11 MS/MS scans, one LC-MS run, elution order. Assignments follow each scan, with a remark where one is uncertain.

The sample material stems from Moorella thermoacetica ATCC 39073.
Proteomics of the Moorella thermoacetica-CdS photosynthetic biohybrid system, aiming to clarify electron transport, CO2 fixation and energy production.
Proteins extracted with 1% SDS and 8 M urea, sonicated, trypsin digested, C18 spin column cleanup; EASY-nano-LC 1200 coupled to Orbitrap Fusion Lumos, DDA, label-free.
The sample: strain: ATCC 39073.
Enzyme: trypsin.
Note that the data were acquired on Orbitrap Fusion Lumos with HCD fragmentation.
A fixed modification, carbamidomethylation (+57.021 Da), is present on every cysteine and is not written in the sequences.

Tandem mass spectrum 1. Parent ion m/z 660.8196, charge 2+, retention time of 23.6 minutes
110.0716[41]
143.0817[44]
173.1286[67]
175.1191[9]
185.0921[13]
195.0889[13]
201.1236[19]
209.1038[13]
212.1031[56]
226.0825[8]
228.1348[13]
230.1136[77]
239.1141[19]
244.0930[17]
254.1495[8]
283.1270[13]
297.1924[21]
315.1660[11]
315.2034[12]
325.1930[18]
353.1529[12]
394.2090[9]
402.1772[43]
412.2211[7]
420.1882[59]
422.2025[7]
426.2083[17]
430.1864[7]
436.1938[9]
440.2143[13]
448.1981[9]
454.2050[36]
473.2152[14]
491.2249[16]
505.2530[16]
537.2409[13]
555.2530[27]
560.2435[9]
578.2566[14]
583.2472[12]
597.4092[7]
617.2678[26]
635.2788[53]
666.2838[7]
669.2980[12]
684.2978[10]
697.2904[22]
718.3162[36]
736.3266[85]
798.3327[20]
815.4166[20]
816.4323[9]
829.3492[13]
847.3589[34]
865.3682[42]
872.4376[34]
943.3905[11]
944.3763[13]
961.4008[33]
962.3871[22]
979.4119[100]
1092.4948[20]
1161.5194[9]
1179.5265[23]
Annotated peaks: 110.0716 Imm-H, 175.1191 y(1), 430.1864 b(3)-H2O, 448.1981 b(3), 454.2050 b(8)++, 505.2530 y(9)++, 815.4166 y(7), 872.4376 y(8)
Peptide candidates:
1) YFHGPAFSTHR with an M+1 precursor (fair, 75%)
Precursor neutral mass: 1319.625 Da (M+1 peak)

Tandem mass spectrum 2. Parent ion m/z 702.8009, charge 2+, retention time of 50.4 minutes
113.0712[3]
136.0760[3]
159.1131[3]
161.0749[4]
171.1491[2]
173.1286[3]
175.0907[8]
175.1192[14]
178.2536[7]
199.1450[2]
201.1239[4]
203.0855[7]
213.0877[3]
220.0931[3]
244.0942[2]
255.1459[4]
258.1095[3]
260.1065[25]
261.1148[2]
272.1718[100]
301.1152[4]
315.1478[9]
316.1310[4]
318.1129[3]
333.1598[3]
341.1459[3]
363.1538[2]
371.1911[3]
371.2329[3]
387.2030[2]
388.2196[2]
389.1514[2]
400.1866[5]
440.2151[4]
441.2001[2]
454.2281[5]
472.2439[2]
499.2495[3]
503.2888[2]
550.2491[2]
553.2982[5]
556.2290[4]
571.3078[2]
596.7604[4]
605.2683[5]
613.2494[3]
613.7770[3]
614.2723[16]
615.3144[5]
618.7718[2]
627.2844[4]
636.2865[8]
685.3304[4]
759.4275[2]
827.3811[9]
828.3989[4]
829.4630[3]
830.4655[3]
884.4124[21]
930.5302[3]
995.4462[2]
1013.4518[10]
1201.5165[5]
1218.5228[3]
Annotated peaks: 175.0907 a(2), 175.1192 y(1), 203.0855 b(2), 213.0877 internal-PD, 255.1459 y(2)-NH3, 260.1065 b(3), 272.1718 y(2), 318.1129 internal-GME, 387.2030 y(3), 389.1514 internal-AGME, 441.2001 internal-PDLD, 556.2290 internal-PDLDD, 615.3144 y(5), 884.4124 y(8), 995.4462 y(9)-H2O, 1013.4518 y(9), 1201.5165 y(11)
Peptide candidates:
1) MAGMEGPDLDDPR with an M+1 precursor (firm, 99%)
Taxon: Moorella thermoacetica; Precursor neutral mass: 1403.587 Da (M+1 peak)

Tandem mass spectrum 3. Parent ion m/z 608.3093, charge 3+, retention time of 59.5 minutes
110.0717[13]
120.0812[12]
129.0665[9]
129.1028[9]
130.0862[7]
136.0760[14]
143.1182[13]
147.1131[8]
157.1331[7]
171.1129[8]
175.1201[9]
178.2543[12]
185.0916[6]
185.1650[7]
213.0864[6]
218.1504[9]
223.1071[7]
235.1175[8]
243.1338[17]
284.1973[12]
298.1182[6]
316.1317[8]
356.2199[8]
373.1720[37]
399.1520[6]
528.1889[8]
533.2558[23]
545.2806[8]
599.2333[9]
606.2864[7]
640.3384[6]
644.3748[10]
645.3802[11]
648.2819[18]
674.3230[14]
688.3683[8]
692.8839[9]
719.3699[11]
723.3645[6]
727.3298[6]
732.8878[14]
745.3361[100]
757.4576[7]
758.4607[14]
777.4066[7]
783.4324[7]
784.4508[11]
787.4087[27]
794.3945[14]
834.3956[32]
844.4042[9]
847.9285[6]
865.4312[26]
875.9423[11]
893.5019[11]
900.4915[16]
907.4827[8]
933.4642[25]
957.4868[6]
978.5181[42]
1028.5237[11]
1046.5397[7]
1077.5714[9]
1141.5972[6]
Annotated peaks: 110.0717 Imm-H, 120.0812 Imm-F, 129.0665 b(2), 129.1028 y(1)-H2O, 130.0862 y(1)-NH3, 147.1131 y(1), 185.0916 internal-PD-CO, 213.0864 internal-PD, 218.1504 y(2), 235.1175 internal-PH, 284.1973 internal-ALV, 316.1317 y(6)-NH3++, 373.1720 y(7)++, 399.1520 internal-PDGE, 533.2558 y(5), 599.2333 internal-PDGEEA, 648.2819 y(6), 688.3683 y(13)++, 727.3298 y(7)-H2O, 745.3361 y(7), 794.3945 b(8), 844.4042 y(8), 865.4312 b(9), 875.9423 y(17)++, 957.4868 y(9), 978.5181 b(10), 1028.5237 y(10), 1077.5714 b(11), 1141.5972 y(11)
Peptide candidates:
1) AGGFNPHLALVPDGEEAK with an M+1 precursor (firm, 99%)
Precursor neutral mass: 1821.906 Da (M+1 peak)

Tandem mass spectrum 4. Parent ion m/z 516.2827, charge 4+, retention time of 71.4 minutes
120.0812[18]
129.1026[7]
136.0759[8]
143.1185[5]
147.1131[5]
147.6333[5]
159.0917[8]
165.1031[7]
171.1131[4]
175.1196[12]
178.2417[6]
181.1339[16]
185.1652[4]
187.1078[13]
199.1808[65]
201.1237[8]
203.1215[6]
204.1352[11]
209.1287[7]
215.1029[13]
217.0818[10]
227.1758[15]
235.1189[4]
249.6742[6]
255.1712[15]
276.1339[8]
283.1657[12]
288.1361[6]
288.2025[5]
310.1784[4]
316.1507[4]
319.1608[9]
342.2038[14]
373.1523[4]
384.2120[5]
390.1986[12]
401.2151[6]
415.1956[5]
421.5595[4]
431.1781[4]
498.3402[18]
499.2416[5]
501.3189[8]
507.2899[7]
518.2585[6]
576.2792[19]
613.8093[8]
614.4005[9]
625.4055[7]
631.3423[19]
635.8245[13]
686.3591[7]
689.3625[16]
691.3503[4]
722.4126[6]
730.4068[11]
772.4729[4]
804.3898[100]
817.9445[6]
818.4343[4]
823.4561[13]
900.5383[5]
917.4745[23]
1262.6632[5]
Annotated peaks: 120.0812 Imm-F, 129.1026 y(1)-H2O, 147.1131 y(1), 187.1078 y(2)-NH3, 204.1352 y(2), 421.5595 y(12)+++, 686.3591 b(7), 817.9445 y(16)++, 1262.6632 y(12)
Peptide candidates:
1) VPMVGTTIPHEIIGHFGAGK with an M+1 precursor (speculative, 35%)
Precursor neutral mass: 2061.102 Da (M+1 peak)

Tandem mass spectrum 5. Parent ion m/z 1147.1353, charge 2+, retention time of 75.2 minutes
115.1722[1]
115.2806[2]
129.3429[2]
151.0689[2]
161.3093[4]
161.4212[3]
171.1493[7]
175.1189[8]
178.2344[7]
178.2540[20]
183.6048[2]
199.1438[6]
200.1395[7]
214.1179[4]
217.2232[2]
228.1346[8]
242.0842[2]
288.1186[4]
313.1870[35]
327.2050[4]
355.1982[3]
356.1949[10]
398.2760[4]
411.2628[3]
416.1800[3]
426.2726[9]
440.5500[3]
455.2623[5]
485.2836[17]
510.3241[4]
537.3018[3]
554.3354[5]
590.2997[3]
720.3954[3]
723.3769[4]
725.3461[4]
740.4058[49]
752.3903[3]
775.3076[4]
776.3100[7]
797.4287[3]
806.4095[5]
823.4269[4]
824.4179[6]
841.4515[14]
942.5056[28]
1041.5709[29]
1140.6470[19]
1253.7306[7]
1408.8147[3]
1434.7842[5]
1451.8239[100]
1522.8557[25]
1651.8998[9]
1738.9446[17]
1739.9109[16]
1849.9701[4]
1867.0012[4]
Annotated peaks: 171.1493 a(2), 175.1189 y(1), 199.1438 b(2), 200.1395 internal-NL-CO, 214.1179 internal-VN, 228.1346 internal-NL, 288.1186 internal-SEA, 313.1870 b(3), 327.2050 internal-VNL, 356.1949 internal-NLQ, 398.2760 a(4), 411.2628 internal-PTLV, 416.1800 internal-QSEA, 426.2726 b(4), 455.2623 internal-VNLQ, 485.2836 y(5), 537.3018 b(5)-NH3, 554.3354 b(5), 723.3769 y(8)-NH3, 740.4058 y(8), 752.3903 b(7)-H2O, 823.4269 b(8)-H2O, 824.4179 b(8)-NH3, 841.4515 b(8), 942.5056 y(10), 1041.5709 y(11), 1140.6470 y(12), 1253.7306 y(13), 1434.7842 b(14)-NH3, 1451.8239 b(14), 1522.8557 y(16), 1651.8998 y(17), 1738.9446 y(18), 1849.9701 y(19)-NH3, 1867.0012 y(19)
Peptide candidates:
1) VVNLQSEAPTLVVTTPSAPAAAR with an M+1 precursor (firm, 99%)
Precursor neutral mass: 2292.256 Da (M+1 peak)

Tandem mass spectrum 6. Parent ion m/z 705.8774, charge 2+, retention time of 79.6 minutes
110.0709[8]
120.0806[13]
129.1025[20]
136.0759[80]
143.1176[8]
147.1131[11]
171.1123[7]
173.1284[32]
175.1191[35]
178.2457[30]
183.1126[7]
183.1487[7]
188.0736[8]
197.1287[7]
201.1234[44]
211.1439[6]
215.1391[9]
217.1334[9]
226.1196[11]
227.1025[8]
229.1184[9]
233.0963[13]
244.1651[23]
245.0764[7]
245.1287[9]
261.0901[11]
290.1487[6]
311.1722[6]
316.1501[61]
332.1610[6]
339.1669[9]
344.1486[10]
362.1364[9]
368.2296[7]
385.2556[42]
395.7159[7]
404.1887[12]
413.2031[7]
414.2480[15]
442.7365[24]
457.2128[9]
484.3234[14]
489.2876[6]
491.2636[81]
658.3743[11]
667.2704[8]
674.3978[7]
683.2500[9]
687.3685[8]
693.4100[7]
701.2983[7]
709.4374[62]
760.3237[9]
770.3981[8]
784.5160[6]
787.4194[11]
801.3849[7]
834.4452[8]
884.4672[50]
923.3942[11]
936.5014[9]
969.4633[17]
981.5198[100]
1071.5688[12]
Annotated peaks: 173.1284 a(2), 175.1191 y(1), 183.1126 b(2)-H2O, 183.1487 internal-LP-CO, 201.1234 b(2), 211.1439 internal-LP, 227.1025 internal-PE, 229.1184 internal-LD, 233.0963 internal-EM-CO, 261.0901 internal-EM, 316.1501 b(3), 414.2480 y(4), 442.7365 y(8)++, 491.2636 y(9)++, 658.3743 y(6), 787.4194 y(7), 884.4672 y(8), 981.5198 y(9)
Peptide candidates:
1) SLDLPPEMLPAAR with an M+1 precursor (firm, 99%)
Taxon: Moorella thermoacetica; Precursor neutral mass: 1409.740 Da (M+1 peak)

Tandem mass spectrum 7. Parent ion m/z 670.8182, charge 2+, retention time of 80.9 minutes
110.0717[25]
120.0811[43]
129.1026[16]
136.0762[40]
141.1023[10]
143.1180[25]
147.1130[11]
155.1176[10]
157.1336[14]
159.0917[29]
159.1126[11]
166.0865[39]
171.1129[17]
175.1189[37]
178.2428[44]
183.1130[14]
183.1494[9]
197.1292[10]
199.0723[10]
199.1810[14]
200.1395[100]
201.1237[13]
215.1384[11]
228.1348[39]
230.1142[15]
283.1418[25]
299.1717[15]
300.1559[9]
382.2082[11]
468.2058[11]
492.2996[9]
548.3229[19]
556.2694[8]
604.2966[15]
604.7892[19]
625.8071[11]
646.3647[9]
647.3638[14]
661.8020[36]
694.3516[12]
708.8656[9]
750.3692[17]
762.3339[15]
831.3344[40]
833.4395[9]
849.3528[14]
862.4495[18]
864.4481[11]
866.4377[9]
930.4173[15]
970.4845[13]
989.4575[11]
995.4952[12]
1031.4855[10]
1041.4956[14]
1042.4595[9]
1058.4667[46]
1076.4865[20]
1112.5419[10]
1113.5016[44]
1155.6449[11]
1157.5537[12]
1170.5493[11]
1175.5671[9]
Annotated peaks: 110.0717 Imm-H, 120.0811 Imm-F, 136.0762 Imm-Y, 166.0865 y(1), 200.1395 a(2), 228.1348 b(2), 299.1717 b(3), 556.2694 y(5), 604.7892 y(11)-H2O++, 661.8020 p-H2O++, 750.3692 y(7), 989.4575 b(9), 1042.4595 y(9), 1058.4667 b(10)-H2O, 1076.4865 b(10), 1113.5016 y(10), 1157.5537 b(11)-H2O, 1175.5671 b(11)
Peptide candidates:
1) NIAYEHGGFSVF (firm, 99%)
Precursor mass error: +1.6 ppm; Precursor neutral mass: 1339.622 Da; Peptide ends: one end was not made by the enzyme

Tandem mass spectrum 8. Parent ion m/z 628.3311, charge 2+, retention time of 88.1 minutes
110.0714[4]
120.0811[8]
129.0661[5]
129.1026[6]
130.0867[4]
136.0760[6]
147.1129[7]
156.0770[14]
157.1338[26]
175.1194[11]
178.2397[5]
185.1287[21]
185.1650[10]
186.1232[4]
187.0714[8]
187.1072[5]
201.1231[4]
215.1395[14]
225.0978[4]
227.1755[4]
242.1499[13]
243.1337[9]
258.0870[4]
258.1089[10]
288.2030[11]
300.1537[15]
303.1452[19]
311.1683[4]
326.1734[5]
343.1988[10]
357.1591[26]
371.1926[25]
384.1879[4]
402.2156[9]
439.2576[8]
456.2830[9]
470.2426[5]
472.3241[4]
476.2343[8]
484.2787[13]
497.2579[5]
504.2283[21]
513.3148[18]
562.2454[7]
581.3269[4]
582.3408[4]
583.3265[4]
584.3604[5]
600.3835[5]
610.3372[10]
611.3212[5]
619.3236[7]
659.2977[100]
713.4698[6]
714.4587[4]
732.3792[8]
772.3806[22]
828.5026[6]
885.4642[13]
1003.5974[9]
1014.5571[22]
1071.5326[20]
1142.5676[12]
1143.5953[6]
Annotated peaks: 110.0714 Imm-H, 120.0811 Imm-F, 129.0661 internal-AG, 156.0770 y(1), 157.1338 a(2), 185.1287 b(2), 187.0714 internal-GE, 215.1395 internal-EL-CO, 227.1755 internal-LL, 242.1499 b(3), 243.1337 internal-EL, 258.1089 internal-AGE, 300.1537 internal-GEL, 303.1452 y(2), 343.1988 a(4), 357.1591 internal-PCV, 371.1926 b(4), 402.2156 y(3), 456.2830 a(5), 470.2426 internal-LPCV, 484.2787 b(5), 504.2283 internal-PCVF, 562.2454 y(4), 619.3236 p-H2O++, 659.2977 y(5), 772.3806 y(6), 885.4642 y(7), 1071.5326 y(9), 1142.5676 y(10)
Peptide candidates:
1) IAGELLPCVFH (firm, 99%)
Precursor mass error: +3.6 ppm; Precursor neutral mass: 1254.648 Da; Peptide ends: one end was not made by the enzyme

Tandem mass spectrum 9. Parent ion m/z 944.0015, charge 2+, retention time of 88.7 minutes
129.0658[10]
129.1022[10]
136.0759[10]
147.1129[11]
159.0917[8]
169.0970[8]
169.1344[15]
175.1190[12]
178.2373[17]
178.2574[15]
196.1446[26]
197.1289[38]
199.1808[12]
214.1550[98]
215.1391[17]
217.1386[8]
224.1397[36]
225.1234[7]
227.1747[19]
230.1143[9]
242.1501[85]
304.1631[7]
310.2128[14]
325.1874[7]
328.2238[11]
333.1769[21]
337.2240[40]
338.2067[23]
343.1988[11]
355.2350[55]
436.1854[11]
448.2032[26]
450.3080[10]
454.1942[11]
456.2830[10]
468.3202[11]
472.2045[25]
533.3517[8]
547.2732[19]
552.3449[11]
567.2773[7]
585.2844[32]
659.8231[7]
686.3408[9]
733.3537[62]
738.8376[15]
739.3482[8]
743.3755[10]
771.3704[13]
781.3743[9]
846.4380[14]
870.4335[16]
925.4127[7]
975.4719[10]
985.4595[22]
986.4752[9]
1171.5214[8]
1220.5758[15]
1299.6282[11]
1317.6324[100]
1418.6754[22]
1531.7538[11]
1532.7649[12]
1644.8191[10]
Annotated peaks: 129.1022 y(1)-H2O, 147.1129 y(1), 159.0917 Imm-W, 197.1289 internal-LT-H2O, 199.1808 internal-II-CO, 214.1550 a(2), 215.1391 internal-LT, 224.1397 b(2)-H2O, 225.1234 b(2)-NH3, 227.1747 internal-II, 242.1501 b(2), 310.2128 internal-ILT-H2O, 328.2238 internal-ILT, 333.1769 y(3), 337.2240 b(3)-H2O, 338.2067 b(3)-NH3, 355.2350 b(3), 448.2032 y(4), 450.3080 b(4)-H2O, 468.3202 b(4), 472.2045 internal-PGSTE, 547.2732 y(5), 552.3449 b(5)-NH3, 585.2844 internal-PGSTEI, 733.3537 y(6), 846.4380 y(7), 975.4719 y(8), 1220.5758 y(11), 1299.6282 y(12)-H2O, 1317.6324 y(12), 1418.6754 y(13), 1531.7538 y(14), 1532.7649 y(14) iso1
Peptide candidates:
1) QIILTPGSTEIWVDGEK with an M+1 precursor (firm, 99%)
Precursor neutral mass: 1885.988 Da (M+1 peak)

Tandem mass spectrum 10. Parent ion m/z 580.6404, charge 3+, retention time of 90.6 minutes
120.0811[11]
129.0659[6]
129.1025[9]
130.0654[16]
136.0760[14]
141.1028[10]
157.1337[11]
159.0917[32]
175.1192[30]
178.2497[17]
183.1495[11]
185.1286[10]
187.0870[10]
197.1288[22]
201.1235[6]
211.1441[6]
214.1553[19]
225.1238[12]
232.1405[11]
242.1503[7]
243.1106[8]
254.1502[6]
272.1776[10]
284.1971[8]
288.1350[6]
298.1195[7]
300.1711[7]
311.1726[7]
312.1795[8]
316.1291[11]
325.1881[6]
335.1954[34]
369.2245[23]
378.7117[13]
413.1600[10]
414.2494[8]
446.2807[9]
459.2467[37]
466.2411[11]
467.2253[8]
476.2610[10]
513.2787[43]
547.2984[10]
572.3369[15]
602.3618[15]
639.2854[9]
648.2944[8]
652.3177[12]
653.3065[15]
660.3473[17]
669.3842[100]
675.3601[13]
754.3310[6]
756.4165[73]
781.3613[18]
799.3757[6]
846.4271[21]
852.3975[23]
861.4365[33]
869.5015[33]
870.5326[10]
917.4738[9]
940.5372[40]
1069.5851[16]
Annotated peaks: 120.0811 Imm-F, 129.0659 internal-GA, 157.1337 internal-AL-CO, 159.0917 Imm-W, 175.1192 y(1), 183.1495 internal-PI-CO, 185.1286 internal-AL, 201.1235 internal-LS, 211.1441 internal-PI, 214.1553 a(2), 225.1238 b(2)-NH3, 242.1503 b(2), 243.1106 internal-GAN, 288.1350 internal-WE-CO, 298.1195 internal-WE-H2O, 312.1795 y(2), 316.1291 internal-WE, 335.1954 y(5)++, 378.7117 y(6)++, 459.2467 y(3), 466.2411 b(5)-H2O, 467.2253 b(5)-NH3, 572.3369 y(4), 652.3177 b(6)-H2O, 653.3065 b(6)-NH3, 669.3842 y(5), 756.4165 y(6), 781.3613 b(7)-H2O, 799.3757 b(7), 852.3975 b(8)-H2O, 869.5015 y(7), 940.5372 y(8), 1069.5851 y(9)
Peptide candidates:
1) QLGANWEALSPIFHR with an M+1 precursor (firm, 99%)
Precursor neutral mass: 1738.899 Da (M+1 peak)

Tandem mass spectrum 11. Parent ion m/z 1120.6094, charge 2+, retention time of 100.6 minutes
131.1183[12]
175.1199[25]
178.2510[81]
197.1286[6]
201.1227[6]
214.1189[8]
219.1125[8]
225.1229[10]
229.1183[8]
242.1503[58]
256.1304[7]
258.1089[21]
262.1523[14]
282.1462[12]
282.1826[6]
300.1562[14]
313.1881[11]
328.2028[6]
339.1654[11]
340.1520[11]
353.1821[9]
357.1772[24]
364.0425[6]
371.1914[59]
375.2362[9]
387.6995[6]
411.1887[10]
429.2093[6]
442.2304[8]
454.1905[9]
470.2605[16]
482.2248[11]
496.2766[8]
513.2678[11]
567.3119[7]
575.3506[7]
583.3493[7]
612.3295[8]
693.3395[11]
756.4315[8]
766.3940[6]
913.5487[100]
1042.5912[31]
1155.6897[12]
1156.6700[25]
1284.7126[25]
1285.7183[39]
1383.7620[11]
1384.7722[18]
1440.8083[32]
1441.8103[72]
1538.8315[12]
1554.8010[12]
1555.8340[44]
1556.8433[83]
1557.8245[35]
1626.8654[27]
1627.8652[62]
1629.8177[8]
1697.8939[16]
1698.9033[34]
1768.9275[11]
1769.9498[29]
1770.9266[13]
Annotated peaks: 175.1199 y(1), 201.1227 internal-LS, 214.1189 internal-AAA, 225.1229 b(2)-NH3, 229.1183 internal-EV, 242.1503 b(2), 258.1089 internal-QE, 262.1523 y(2), 282.1462 internal-EVA-H2O, 300.1562 internal-EVA, 313.1881 internal-VAAA, 339.1654 internal-QEV-H2O, 353.1821 b(3)-H2O, 357.1772 internal-QEV, 371.1914 b(3), 375.2362 y(3), 470.2605 b(4), 575.3506 y(5), 612.3295 b(6), 913.5487 y(9), 1042.5912 y(10), 1155.6897 y(11), 1284.7126 y(12), 1285.7183 y(12) iso1, 1383.7620 y(13), 1384.7722 y(13) iso1, 1440.8083 y(14), 1441.8103 y(14) iso1, 1538.8315 y(15)-NH3, 1555.8340 y(15), 1556.8433 y(15) iso1, 1626.8654 y(16), 1627.8652 y(16) iso1, 1697.8939 y(17), 1698.9033 y(17) iso1, 1768.9275 y(18)
Peptide candidates:
1) LQEVAAAN(+0.98)GVEIEPGALSLLSR with an M+2 precursor (good, 90%)
Taxon: Moorella thermoacetica; Precursor neutral mass: 2239.204 Da (M+2 peak)